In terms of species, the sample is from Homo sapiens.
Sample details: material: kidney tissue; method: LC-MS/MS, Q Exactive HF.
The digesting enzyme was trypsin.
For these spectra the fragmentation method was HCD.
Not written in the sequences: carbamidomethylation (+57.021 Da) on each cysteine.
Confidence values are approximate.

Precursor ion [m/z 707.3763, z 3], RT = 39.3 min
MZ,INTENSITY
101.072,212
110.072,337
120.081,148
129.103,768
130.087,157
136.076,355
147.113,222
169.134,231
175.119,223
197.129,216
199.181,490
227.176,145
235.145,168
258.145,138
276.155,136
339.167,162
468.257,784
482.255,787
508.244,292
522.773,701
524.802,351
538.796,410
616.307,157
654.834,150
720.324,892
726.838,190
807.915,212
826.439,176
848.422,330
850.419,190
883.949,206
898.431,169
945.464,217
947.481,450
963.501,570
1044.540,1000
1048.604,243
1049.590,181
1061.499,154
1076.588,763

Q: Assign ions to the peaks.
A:
y1 147.11
y2 276.16
y4 508.24
y6 720.32
y7 848.42
y8 947.48
y9 1044.54
y9(2+) 522.77
b2 227.18
b7 826.44
b8 963.50
b8(2+) 482.26
b9 1076.59
b9(2+) 538.80
y1-H2O 129.10
y1-NH3 130.09
y2-H2O 258.15
a2 199.18
int(PV-CO) 169.13
int(PV) 197.13
immonium Q 101.07
immonium H 110.07

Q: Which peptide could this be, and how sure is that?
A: LLQADREHLPVKPDTMEK, probability 99%

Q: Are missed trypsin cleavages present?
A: It contains 1, located after R6.